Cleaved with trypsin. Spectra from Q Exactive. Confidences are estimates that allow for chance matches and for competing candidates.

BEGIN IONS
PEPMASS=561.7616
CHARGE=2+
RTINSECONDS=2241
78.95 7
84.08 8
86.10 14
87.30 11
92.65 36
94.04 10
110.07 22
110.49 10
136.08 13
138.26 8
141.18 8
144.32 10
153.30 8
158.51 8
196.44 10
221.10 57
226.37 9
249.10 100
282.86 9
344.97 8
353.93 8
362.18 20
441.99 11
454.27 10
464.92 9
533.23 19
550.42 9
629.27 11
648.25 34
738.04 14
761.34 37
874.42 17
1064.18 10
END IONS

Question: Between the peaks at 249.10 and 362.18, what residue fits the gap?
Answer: Between the peaks lies a gap of 113.08, matching leucine or isoleucine (L/I), for which the residue mass is 113.08.

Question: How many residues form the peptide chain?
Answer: Peptide length = 9 residues.

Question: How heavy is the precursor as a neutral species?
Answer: Subtract 1.00728 from the m/z and multiply the result by 2: 1121.509 Da.

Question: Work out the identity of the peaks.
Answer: {"86.10": "immonium L/I", "110.07": "immonium H", "221.10": "a2", "249.10": "b2", "362.18": "b3", "533.23": "y4", "648.25": "y5", "761.34": "y6", "874.42": "y7"}

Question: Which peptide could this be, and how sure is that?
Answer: [-17.0265]-QHLLDDNER [0.99]

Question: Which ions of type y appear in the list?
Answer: y4, y5, y6 and y7.

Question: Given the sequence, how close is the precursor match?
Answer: The m/z should be 561.7624 in theory, so the error is -1.3 ppm.